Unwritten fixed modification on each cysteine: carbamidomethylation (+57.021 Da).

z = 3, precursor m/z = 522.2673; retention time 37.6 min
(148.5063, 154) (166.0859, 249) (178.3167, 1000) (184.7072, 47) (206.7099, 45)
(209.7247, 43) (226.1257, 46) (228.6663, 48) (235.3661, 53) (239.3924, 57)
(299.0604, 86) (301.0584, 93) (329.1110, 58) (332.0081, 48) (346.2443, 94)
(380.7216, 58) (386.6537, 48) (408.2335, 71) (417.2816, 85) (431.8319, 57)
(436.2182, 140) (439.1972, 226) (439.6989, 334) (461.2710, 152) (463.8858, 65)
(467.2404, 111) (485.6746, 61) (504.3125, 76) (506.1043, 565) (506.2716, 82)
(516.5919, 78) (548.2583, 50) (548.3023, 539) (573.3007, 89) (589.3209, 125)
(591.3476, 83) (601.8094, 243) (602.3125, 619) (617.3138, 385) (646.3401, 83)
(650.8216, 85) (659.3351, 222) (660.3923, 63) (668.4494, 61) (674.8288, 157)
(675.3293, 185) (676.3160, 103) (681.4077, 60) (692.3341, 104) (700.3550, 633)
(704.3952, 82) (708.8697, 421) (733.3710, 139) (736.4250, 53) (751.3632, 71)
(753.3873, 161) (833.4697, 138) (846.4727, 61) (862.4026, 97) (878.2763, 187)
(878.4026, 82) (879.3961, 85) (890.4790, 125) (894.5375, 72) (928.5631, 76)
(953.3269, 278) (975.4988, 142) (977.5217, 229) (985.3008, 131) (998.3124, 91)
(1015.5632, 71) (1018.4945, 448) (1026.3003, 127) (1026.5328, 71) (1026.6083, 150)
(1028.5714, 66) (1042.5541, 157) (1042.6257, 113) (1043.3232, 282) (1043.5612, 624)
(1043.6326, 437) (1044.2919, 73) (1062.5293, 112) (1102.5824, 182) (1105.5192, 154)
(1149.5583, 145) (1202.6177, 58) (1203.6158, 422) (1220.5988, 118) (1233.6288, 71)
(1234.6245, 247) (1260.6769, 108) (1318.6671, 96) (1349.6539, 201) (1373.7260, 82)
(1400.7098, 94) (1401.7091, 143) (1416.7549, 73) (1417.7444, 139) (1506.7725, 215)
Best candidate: TVDKSRWQQGNVF
Conf.: 0.99
Other possibilities: none close
Theoretical neutral mass: 1563.7794 Da
Precursor mass error: +0.4 ppm
Share of listed intensity explained: 37%
Backbone bonds with an ion: 11 of 12
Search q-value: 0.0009
Peak assignments:
y(1): 166.0859
y(4): 436.2182
y(6): 692.3341
z(5): 548.2583
z(6): 676.3160
z(7): 862.4026
z(8): 1018.4945
z(9): 1105.5192
z(10): 1233.6288
z(10)^2: 617.3138
z(11)^2: 674.8288
b(11)^2: 650.8216
b(12)^2: 700.3550
c(4): 461.2710
c(5): 548.3023
c(7): 890.4790
c(10): 1203.6158
c(10)^2: 602.3125
c(11)^2: 659.3351
c(12)^2: 708.8697
z(10)+H: 1234.6245
z(11)+H: 1349.6539
c(10)-H: 1202.6177
prec-NH3^3: 516.5919
z(11)^2+i: 675.3293

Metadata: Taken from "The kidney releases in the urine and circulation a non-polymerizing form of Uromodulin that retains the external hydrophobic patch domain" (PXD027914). Taxonomy: Homo sapiens. The sample: method: Orbitrap Fusion Lumos, chymotrypsin digest, EThcD. The proteins were cleaved with chymotrypsin. Fragmentation: EThcD.